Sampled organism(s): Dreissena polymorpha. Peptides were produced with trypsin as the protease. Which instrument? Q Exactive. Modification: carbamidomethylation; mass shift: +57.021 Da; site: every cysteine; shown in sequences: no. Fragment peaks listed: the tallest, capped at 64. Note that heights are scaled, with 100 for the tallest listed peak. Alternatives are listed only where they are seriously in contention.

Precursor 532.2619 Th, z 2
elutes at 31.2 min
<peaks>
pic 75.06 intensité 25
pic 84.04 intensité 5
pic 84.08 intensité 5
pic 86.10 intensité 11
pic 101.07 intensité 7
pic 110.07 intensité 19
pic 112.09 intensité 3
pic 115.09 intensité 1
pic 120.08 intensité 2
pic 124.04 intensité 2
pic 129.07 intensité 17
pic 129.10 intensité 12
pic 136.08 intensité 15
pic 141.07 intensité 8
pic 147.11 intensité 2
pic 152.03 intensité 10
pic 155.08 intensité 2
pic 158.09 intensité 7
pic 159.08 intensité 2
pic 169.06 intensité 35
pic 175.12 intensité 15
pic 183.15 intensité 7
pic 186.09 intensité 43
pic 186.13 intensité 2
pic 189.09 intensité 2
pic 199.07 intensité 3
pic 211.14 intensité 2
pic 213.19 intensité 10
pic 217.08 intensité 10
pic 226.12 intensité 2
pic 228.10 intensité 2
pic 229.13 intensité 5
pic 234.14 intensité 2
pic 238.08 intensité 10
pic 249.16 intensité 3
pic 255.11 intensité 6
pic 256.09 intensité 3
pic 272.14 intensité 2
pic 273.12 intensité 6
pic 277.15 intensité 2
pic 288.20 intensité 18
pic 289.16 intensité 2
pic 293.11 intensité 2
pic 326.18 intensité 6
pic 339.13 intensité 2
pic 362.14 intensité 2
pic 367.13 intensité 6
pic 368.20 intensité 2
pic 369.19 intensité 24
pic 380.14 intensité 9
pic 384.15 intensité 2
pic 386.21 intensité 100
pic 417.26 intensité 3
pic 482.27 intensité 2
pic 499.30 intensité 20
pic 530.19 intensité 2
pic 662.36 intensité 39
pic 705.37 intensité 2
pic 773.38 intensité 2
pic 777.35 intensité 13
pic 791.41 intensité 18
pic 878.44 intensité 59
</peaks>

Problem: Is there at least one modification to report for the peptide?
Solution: No modifications to list.

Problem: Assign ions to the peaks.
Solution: 175.12 y1 +R; 289.16 y3 +GG; 386.21 y4 +P; 499.30 y5 +I; 662.36 y6 +Y; 791.41 y7 +E; 878.44 y8 +S; 186.09 b2 +GQ; 273.12 b3 +S; 272.14 y3-NH3; 368.20 y4-H2O; 369.19 y4-NH3; 482.27 y5-NH3; 169.06 b2-NH3; 255.11 b3-H2O; 256.09 b3-NH3; 384.15 b4-H2O; 158.09 a2; 155.08 PG internal; 183.15 IP-CO internal; 189.09 SE-CO internal; 199.07 SE-H2O internal; 211.14 IP internal; 217.08 SE internal; 249.16 YI-CO internal; 277.15 YI internal; 293.11 EY internal; 362.14 SEY-H2O internal; 380.14 SEY internal; 84.04 E-H2O immonium; 86.10 L/I immonium; 101.07 Q immonium; 112.09 R-NH3 immonium; 136.08 Y immonium

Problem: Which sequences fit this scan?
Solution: GQSEYIPGGR
Conf.: secure

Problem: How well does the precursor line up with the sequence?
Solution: m/z calculated: 532.2620. Resulting error: -0.2 ppm.